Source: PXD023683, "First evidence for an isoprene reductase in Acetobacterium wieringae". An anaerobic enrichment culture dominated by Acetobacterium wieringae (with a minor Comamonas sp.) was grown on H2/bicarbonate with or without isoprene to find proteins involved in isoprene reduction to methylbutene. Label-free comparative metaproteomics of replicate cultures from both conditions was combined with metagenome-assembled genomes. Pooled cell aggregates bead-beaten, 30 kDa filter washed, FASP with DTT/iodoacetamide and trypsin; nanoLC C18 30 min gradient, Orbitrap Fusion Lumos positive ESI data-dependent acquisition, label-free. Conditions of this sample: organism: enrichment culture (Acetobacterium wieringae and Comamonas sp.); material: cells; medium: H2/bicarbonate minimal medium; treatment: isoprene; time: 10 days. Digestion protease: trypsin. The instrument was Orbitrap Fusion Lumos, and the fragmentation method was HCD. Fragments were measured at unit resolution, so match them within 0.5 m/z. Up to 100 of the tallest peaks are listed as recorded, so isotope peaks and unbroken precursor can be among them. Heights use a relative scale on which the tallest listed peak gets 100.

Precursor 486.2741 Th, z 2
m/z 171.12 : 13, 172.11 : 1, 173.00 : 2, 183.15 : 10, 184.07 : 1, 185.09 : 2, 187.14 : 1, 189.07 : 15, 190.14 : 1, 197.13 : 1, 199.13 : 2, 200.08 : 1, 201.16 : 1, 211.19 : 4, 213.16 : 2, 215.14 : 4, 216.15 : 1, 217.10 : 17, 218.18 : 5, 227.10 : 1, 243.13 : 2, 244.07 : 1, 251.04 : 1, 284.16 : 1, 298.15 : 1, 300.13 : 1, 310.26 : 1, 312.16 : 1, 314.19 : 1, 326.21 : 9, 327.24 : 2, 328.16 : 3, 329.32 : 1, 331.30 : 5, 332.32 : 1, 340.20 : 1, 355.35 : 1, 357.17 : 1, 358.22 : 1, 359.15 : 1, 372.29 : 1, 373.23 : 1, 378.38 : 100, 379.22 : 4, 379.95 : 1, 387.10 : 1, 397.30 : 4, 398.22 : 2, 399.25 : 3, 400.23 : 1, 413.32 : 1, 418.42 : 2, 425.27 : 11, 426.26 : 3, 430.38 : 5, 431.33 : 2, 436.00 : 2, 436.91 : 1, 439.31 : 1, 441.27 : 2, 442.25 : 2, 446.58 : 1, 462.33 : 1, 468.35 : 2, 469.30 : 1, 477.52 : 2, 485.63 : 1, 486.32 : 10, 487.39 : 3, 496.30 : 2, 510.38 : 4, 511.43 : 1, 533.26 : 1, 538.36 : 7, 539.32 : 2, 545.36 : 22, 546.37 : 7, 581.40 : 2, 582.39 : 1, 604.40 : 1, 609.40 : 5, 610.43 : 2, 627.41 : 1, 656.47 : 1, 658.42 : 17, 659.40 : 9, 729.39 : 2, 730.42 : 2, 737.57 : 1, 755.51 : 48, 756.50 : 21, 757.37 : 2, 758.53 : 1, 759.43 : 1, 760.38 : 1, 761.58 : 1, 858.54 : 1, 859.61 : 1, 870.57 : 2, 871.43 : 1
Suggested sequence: TDPIDVLAK
Probability: 99%
Molecular formula: C43H74N10O15
Calculated mass: 970.5335 Da
Matched intensity: 60%
Precursor neutral mass: 970.534 Da
Order not shown by the fragments: T1-D2, A8-K9
Ion assignments: 218.18 is y2; 331.30 is y3; 430.38 is y4; 545.36 is y5; 658.42 is y6; 755.51 is y7; 378.38 is y7++; 217.10 is b2; 189.07 is a2; 399.25 is a4; 431.33 is y4 13C; 546.37 is y5 13C; 659.40 is y6 13C; 756.50 is y7 13C